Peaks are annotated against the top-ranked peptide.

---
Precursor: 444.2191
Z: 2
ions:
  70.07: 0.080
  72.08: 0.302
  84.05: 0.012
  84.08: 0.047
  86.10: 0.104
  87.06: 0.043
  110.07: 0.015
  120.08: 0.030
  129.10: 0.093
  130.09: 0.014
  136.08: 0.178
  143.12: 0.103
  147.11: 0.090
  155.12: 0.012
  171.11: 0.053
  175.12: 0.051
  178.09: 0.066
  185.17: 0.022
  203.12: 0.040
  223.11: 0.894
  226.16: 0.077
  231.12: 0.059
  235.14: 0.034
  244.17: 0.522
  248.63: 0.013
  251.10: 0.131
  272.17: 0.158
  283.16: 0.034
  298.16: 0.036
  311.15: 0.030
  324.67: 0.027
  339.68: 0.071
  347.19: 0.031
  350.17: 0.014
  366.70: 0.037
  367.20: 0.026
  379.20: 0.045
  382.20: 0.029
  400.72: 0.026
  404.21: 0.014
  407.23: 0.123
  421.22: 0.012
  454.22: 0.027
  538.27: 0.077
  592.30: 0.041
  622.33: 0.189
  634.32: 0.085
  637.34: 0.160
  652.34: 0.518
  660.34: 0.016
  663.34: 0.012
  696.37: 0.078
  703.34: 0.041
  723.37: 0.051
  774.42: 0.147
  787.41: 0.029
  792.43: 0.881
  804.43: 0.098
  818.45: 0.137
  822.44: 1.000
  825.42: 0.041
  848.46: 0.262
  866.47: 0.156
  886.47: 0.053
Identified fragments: 147.11 y1 +K; 244.17 y2 +P; 407.23 y3 +Y; 538.27 y4 +M; 637.34 y5 +V; 251.10 b2 +SY; 350.17 b3 +V; 129.10 y1-H2O; 130.09 y1-NH3; 226.16 y2-H2O; 223.11 a2; 70.07 imm P; 72.08 imm V; 84.08 imm K-NH3; 136.08 imm Y
ID: SYVMYPK
How sure: 0.98
Close rivals: none
Calculated mass: 886.4259 Da | Precursor mass error: -2.5 ppm | Explained intensity: 35% | Bonds covered: 5 of 6 | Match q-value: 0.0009 | Species: Sordaria macrospora | Peptide ends: one end was not made by the enzyme

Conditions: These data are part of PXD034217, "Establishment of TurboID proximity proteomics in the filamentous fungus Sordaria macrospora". The biological material was derived from Sordaria macrospora. Experimental condition: material: mycelium; medium: Sordaria Westergaard's medium with 50 nM biotin and 40 mg/L arginine; time: 4 days growth; treatment: biotin boost 10 µM, 30 min; extract: biotin affinity purification (Strep-Tactin). Digestion enzyme: trypsin. MS/MS acquired on Q Exactive HF. The software merged each recognised isotope cluster into one peak at charge 1.